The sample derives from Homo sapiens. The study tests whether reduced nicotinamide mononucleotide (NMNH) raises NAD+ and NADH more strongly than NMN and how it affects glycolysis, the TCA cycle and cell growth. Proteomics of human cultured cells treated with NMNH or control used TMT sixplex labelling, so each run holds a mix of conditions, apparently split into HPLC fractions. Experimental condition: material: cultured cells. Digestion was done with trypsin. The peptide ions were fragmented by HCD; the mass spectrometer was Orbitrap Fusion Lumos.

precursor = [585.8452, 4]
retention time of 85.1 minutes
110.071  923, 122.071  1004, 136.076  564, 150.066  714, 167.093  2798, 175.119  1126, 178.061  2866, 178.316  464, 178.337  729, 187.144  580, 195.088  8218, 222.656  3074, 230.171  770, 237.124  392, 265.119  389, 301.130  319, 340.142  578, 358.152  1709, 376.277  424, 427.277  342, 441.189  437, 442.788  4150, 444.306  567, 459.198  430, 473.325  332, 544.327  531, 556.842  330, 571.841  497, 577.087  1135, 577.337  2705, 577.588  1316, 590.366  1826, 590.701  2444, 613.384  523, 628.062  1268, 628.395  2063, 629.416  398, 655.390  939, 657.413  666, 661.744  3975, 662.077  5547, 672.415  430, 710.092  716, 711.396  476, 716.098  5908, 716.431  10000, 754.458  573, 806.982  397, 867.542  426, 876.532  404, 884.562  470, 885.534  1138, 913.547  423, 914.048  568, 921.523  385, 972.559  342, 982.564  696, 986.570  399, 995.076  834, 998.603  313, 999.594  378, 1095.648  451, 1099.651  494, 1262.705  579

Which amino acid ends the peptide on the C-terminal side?
R (arginine).

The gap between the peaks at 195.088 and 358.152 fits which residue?
Here the gap is 163.064, a match for tyrosine (Y) with its residue mass of 163.063.

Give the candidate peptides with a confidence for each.
1) GHYTIGK[TMT6plex]EIIDLVLDRIR (0.99)

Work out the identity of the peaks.
y16^3 iso1	716.431
b2	195.088
y16^3	716.098
y15^3 iso1	662.077
y7^2	442.788
y15^3	661.744
y3^2	222.656
a2	167.093
y13^3 iso1	590.701
y14^3 iso1	628.395
y13^3	590.366
b3	358.152
y14^3	628.062
y1	175.119
y5-NH3	655.390
imm H	110.071
cleaved tag	230.171
y8-NH3	982.564
IGK[TMT6plex]E internal	657.413
b3-H2O	340.142
y6-NH3	754.458
y3	444.306
imm Y	136.076
GK[TMT6plex]E internal	544.327
y10^2	613.384
y7	884.562
y9-NH3	1095.648
b4-H2O	441.189
b4	459.198
y5	672.415
y7-NH3	867.542
y13-NH3^2	876.532
b7	986.570
TIGK[TMT6plex] internal	629.416
YT-CO internal	237.124
YT internal	265.119
y8	999.594
y3-NH3	427.277
y9^2	556.842
HY internal	301.130